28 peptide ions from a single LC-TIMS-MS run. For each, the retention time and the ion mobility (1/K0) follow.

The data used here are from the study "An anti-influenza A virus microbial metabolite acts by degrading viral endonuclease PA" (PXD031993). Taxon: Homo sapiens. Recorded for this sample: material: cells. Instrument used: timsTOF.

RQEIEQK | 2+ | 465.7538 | 2.1 min | 0.818
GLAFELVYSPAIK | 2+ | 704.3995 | 72.8 min | 1.012
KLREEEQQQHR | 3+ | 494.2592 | 0.2 min | 0.779
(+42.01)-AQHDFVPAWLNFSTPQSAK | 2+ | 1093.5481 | 79.5 min | 1.232
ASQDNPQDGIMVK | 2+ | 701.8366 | 22.3 min | 0.997
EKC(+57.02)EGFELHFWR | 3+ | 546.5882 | 49.1 min | 0.861
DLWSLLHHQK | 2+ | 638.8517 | 50.9 min | 0.983
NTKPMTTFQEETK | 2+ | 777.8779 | 15.7 min | 1.037
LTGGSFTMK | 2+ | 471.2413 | 24.6 min | 0.813
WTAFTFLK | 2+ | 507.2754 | 69.5 min | 0.855
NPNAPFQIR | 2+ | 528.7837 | 33.2 min | 0.865
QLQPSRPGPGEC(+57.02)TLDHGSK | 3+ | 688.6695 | 12.2 min | 0.878
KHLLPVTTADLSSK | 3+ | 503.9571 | 29.1 min | 0.775
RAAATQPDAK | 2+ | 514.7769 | 2.2 min | 0.840
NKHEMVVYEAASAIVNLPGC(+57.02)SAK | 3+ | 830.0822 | 58.5 min | 0.970
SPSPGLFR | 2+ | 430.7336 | 28.0 min | 0.779
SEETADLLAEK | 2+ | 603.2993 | 28.9 min | 0.927
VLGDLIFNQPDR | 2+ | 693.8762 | 59.1 min | 0.976
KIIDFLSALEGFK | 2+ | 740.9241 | 83.5 min | 1.050
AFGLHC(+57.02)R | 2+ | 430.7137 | 12.9 min | 0.807
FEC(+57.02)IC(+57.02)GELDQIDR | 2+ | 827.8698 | 51.5 min | 1.057
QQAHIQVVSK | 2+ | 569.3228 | 9.4 min | 0.910
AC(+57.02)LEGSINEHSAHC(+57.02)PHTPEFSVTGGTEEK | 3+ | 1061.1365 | 29.5 min | 1.130
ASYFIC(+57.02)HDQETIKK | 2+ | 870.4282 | 19.5 min | 1.122
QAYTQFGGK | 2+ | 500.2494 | 15.6 min | 0.842
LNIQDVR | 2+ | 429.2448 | 24.7 min | 0.791
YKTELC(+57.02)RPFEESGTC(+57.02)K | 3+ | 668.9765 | 21.0 min | 0.880
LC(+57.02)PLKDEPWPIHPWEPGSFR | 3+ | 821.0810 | 66.6 min | 0.967